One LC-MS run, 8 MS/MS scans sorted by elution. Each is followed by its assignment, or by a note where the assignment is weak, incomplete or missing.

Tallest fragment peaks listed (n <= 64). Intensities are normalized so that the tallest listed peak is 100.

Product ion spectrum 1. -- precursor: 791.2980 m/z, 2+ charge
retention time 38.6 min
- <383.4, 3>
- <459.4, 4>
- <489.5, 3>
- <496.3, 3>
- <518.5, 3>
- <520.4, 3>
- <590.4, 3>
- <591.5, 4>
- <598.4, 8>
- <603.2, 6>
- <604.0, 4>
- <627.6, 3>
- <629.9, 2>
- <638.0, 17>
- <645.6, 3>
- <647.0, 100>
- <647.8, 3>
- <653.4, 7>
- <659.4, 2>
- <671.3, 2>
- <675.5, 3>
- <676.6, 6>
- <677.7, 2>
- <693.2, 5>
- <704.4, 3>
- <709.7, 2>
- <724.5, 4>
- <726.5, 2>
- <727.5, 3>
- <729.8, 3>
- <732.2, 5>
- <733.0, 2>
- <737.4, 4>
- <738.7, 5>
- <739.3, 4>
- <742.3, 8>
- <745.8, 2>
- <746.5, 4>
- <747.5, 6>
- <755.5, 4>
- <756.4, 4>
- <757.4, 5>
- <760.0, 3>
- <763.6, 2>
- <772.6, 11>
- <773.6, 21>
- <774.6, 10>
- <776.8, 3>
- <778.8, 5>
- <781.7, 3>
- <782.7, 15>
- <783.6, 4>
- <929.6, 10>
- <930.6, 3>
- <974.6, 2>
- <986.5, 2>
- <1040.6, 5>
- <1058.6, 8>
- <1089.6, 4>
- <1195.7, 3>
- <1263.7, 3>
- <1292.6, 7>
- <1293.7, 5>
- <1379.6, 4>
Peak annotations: nothing assigned
Interpretation: unidentified

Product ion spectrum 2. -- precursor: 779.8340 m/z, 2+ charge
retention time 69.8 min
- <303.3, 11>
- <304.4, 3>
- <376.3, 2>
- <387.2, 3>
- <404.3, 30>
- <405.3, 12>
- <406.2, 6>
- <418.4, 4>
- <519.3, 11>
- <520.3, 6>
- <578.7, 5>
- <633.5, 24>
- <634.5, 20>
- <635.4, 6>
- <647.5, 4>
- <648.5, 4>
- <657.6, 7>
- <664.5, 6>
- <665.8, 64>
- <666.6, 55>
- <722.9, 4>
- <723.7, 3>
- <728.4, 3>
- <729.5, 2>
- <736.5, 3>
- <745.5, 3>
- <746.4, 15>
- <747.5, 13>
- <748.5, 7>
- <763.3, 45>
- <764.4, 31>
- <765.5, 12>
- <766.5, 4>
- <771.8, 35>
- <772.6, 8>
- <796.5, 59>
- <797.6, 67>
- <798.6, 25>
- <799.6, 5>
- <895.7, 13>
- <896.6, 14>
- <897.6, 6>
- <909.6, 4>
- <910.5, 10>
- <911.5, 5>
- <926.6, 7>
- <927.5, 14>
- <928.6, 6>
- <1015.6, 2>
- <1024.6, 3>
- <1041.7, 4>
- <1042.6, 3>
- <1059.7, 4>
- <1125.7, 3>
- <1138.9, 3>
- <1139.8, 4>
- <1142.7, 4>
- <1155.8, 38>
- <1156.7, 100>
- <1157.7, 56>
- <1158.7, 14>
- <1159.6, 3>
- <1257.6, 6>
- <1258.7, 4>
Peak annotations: nothing assigned
Interpretation: no peptide assigned

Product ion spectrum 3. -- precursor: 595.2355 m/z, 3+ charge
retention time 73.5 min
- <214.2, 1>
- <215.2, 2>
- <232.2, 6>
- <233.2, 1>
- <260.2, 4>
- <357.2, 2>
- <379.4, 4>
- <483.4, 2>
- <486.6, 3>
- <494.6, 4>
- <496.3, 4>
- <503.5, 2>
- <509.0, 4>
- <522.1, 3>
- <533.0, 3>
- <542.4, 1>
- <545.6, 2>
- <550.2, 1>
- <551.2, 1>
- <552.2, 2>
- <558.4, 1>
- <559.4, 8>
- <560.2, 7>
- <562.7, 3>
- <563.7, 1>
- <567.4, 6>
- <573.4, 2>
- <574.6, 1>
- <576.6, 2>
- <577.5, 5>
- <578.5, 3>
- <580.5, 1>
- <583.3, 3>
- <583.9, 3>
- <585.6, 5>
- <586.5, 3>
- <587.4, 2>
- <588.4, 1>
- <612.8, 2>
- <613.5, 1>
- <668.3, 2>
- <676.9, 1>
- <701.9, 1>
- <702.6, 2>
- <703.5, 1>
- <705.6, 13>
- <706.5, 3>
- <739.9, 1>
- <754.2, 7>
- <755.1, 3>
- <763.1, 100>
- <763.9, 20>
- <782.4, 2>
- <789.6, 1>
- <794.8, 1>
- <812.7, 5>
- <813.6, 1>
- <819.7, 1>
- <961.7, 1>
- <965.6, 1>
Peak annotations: y13++ at 763.1; y12++ at 705.6; a2 at 232.2; b2 at 260.2; y9++ at 533.0; y10++ at 612.8; y8++ at 483.4
Interpretation: C[+57.0215]VN[+0.9840]GQC[+57.0215]VC[+57.0215]HEGFMGK (confidence 85%); C[+57.0215]VNGQ[+0.9840]C[+57.0215]VC[+57.0215]HEGFMGK (confidence 5%)
Localization is not certain.

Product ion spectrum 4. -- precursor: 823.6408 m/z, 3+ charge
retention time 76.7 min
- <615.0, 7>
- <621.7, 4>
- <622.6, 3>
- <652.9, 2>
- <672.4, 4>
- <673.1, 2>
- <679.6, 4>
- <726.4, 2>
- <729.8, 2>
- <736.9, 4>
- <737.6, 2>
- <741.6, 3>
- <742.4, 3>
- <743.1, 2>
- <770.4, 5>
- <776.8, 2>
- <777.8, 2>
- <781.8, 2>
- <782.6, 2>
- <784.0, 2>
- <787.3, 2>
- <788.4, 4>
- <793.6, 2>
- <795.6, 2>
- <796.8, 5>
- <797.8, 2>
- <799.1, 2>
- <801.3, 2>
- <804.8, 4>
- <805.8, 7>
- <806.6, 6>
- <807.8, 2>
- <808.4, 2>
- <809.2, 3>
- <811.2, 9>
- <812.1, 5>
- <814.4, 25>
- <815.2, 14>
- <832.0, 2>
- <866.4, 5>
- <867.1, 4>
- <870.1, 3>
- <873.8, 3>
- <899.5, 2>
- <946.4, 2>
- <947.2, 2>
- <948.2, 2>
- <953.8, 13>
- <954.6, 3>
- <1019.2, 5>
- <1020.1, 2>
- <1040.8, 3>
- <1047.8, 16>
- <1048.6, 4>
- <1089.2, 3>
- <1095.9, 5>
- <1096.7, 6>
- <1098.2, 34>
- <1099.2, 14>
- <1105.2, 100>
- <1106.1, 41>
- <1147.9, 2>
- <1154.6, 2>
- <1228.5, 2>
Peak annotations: y18++ at 1105.2; y10++ at 615.0; y11++ at 672.4; y12++ at 729.8
Interpretation: C[+57.0215]VNGM[+15.9949]C[+57.0215]VC[+71.0371]DDGYTGEDC[+57.0215]RDR (confidence 70%)

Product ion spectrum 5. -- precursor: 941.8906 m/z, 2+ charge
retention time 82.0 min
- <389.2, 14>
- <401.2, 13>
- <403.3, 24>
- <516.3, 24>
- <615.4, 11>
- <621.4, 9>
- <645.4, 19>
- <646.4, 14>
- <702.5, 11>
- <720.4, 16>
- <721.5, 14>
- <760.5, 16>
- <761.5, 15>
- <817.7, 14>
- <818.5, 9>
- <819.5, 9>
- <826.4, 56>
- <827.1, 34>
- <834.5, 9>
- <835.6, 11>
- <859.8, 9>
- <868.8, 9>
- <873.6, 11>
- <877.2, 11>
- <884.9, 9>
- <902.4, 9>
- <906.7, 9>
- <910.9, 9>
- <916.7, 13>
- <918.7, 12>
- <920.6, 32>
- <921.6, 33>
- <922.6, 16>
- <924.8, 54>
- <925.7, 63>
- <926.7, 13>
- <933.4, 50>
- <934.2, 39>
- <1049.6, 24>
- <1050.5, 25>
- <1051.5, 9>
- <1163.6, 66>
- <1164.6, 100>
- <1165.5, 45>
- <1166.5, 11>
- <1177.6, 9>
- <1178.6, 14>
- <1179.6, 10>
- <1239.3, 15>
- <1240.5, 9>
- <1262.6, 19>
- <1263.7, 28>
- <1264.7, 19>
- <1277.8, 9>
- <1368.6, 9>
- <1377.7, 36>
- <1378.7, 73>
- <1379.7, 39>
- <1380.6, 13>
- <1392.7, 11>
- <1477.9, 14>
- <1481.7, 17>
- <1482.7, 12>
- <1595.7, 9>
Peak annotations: y9 at 1163.6; y11 at 1377.7; y7 at 920.6; y4 at 516.3; y3 at 403.3; y8 at 1049.6; y10 at 1262.6; y5 at 645.4; b6 at 720.4; y6 at 760.5; b3-H2O at 389.2; b6-H2O at 702.5; b5 at 621.4; b7 at 834.5
Interpretation: MTC[+71.0371]VDVNEC[+57.0215]DELNNR (confidence 70%)

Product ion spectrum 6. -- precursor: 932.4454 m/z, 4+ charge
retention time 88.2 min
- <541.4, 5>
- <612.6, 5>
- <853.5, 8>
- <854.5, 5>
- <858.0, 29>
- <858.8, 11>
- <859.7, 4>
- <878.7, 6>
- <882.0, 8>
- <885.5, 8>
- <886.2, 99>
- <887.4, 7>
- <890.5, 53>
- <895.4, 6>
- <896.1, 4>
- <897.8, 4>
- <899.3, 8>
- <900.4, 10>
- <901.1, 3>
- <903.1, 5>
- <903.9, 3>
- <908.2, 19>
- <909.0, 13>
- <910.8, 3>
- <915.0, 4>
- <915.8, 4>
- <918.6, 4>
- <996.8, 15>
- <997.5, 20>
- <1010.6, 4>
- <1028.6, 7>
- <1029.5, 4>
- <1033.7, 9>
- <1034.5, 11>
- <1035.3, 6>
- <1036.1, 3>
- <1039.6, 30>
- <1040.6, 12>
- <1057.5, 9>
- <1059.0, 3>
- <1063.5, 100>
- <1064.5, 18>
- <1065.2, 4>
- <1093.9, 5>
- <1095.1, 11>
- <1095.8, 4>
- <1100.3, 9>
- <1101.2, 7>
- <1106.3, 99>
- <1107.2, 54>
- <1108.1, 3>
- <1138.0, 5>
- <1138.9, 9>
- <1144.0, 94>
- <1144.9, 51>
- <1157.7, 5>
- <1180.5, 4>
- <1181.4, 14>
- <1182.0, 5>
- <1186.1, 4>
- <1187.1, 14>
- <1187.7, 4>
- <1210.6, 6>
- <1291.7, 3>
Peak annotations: nothing assigned
Interpretation: unidentified

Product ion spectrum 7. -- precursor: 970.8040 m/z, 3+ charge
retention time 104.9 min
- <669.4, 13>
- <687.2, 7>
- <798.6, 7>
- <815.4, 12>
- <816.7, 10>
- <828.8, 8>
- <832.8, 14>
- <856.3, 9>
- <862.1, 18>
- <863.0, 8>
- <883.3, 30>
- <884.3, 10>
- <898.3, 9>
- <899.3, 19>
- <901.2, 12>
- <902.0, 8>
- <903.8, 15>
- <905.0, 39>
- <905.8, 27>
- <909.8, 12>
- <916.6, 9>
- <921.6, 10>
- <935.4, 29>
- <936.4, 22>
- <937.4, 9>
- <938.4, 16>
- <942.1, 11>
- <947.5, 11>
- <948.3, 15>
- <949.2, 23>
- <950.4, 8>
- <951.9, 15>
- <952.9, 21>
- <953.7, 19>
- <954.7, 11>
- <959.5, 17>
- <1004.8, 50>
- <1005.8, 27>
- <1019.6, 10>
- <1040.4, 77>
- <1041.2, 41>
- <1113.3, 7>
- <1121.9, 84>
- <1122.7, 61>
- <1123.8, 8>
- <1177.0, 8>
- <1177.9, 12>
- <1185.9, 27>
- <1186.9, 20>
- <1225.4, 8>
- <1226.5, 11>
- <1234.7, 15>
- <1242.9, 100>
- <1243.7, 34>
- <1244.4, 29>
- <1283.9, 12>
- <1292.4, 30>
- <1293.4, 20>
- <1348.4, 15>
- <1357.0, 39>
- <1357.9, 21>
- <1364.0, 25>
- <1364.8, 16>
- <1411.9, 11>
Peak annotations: y21++ at 1242.9; y19++ at 1121.9; y18++ at 1040.4; y17++ at 1004.8; y23++ at 1357.0; y23+++ at 905.0; y15++ at 883.3; y22++ at 1292.4; y20++ at 1185.9; b6 at 669.4; b7-NH3 at 815.4; b16-H2O++ at 942.1; y16++ at 947.5; y21+++ at 828.8; y7 at 798.6
Interpretation: VVEVNQYANEC[+71.0371]AEENHPDLPLIQSK (confidence 65%)

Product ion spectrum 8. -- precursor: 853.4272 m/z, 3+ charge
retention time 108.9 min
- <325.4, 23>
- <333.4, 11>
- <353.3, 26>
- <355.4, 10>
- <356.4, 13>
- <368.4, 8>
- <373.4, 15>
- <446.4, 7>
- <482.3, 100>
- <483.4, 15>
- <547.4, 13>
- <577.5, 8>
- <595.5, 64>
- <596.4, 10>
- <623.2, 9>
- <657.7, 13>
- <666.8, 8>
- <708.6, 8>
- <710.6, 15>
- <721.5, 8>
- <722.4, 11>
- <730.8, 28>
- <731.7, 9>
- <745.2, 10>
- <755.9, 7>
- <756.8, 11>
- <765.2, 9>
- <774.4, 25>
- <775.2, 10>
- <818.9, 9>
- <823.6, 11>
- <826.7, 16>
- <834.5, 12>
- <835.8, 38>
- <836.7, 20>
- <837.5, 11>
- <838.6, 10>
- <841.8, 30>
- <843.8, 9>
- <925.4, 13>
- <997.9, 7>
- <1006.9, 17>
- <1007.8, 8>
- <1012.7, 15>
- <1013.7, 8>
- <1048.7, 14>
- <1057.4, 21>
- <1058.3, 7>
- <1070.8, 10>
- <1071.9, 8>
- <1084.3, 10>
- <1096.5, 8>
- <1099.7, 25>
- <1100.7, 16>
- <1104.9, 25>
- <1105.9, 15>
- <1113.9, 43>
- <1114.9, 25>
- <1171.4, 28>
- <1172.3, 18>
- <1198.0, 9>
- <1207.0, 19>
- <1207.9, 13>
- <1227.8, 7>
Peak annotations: b20++ at 1113.9; b14++ at 730.8; b21++ at 1171.4; y9 at 1099.7; y19++ or b19++ at 1057.4; b22++ at 1207.0; b18++ at 1006.9; y9 isotope at 1100.7; y8 at 1012.7; y6 at 710.6; y5 at 547.4; b17++ at 925.4; y3 at 333.4; b10 at 1070.8; y13++ at 745.2; b15-H2O++ at 765.2; b12++ at 623.2; y8 isotope at 1013.7; b10 isotope at 1071.9; b14-H2O++ at 721.5; b13++ at 666.8; b18-H2O++ at 997.9; y10 at 1227.8
Interpretation: GMTRPLSTLISSSQSC[+71.0371]QYTLDAK (confidence 90%)

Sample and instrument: Sample origin: Homo sapiens. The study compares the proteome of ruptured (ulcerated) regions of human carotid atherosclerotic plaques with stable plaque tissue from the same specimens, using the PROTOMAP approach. The sample: material: carotid atherosclerotic plaque tissue; clinical group: carotid atherosclerosis; method: SDS-PAGE in-gel tryptic digest, label-free LC-MS/MS; fraction: gel band 2. Protease for the digest: trypsin. Dissociation method: CID. MS2 resolution: low (0.5 m/z tolerance).